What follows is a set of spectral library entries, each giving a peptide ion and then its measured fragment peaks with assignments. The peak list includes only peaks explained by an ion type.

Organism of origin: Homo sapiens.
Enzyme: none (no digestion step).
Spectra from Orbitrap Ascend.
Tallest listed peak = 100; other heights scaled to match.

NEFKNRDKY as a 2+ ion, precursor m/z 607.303
mass=120.081;height=1 [imm. F]
mass=216.098;height=3 [a_2]
mass=226.083;height=2 [b_2-H2O]
mass=244.093;height=4 [b_2]
mass=310.178;height=2 [y_2]
mass=391.162;height=2 [b_3]
mass=452.718;height=1 [b_7²⁺]
mass=514.272;height=2 [internal KNRD]
mass=541.275;height=1 [y_8-H2O²⁺]
mass=550.279;height=2 [y_8²⁺]
mass=598.294;height=2 [precursor-H2O²⁺]
mass=695.349;height=7 [y_5]
mass=823.444;height=8 [y_6]
mass=887.399;height=1 [b_7-NH3]
mass=904.425;height=3 [b_7]
mass=970.511;height=19 [y_7]
mass=1015.499;height=3 [b_8-NH3]
mass=1032.522;height=18 [b_8]
mass=1213.598;height=100 [precursor]
Estimated confidence: 99%

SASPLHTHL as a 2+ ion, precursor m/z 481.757
mass=110.071;height=39 [imm. H]
mass=131.081;height=82 [a_2]
mass=159.077;height=37 [b_2]
mass=228.099;height=10 [b_3-H2O]
mass=246.109;height=25 [b_3]
mass=269.161;height=17 [y_2]
mass=297.156;height=75 [b_6²⁺]
mass=359.204;height=57 [y_6²⁺]
mass=370.209;height=20 [y_3]
mass=402.721;height=53 [y_7²⁺]
mass=472.753;height=12 [precursor-H2O²⁺]
mass=489.257;height=15 [y_4-H2O]
mass=507.267;height=28 [y_4]
mass=620.354;height=19 [y_5]
mass=717.404;height=100 [y_6]
mass=804.441;height=14 [y_7]
Estimated confidence: 99%

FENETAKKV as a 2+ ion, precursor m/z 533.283
mass=120.081;height=20 [imm. F]
mass=229.155;height=1 [y_2-NH3]
mass=246.182;height=6 [y_2]
mass=249.124;height=19 [a_2]
mass=277.119;height=11 [b_2]
mass=301.187;height=1 [internal TAK]
mass=374.276;height=3 [y_3]
mass=391.161;height=2 [b_3]
mass=429.283;height=1 [internal TAKK]
mass=445.314;height=2 [y_4]
mass=520.205;height=1 [b_4]
mass=546.361;height=5 [y_5]
mass=675.405;height=4 [y_6]
mass=692.289;height=1 [b_6]
mass=771.437;height=2 [y_7-H2O]
mass=772.423;height=3 [y_7-NH3]
mass=789.448;height=31 [y_7]
mass=918.489;height=12 [y_8]
mass=948.482;height=6 [b_8]
mass=1065.559;height=100 [precursor]
Estimated confidence: 99%

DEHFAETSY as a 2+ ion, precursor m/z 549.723
mass=120.081;height=30 [imm. F]
mass=136.076;height=100 [imm. Y]
mass=182.081;height=97 [y_1]
mass=217.083;height=89 [a_2]
mass=245.077;height=55 [b_2]
mass=269.114;height=47 [y_2]
mass=382.138;height=32 [b_3]
mass=529.207;height=39 [b_4]
mass=600.241;height=40 [b_5]
mass=729.283;height=34 [b_6]
Estimated confidence: 99%

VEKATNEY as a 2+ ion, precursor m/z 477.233
mass=136.076;height=100 [imm. Y]
mass=173.092;height=20 [internal AT]
mass=182.081;height=95 [y_1]
mass=201.124;height=63 [a_2]
mass=229.119;height=36 [b_2]
mass=293.114;height=35 [y_2-H2O]
mass=643.342;height=36 [b_6]
mass=725.347;height=93 [y_6]
mass=772.381;height=42 [b_7]
mass=837.370;height=33 [y_7-NH3]
mass=854.390;height=48 [y_7]
Estimated confidence: 95%